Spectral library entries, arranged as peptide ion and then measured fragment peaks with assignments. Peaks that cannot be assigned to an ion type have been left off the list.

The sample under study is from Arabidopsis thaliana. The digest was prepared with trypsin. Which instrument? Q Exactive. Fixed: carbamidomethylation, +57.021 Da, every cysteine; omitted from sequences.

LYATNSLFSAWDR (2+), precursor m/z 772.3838
- 348.194[10] = b(3)
- 476.225[8] = y(3)
- 634.295[17] = y(5)
- 781.369[54] = y(6)
- 894.450[13] = y(7)
- 981.475[25] = y(8)
- 1095.527[44] = y(9)
- 1196.572[50] = y(10)
- 1267.610[100] = y(11)
Match confidence: almost certain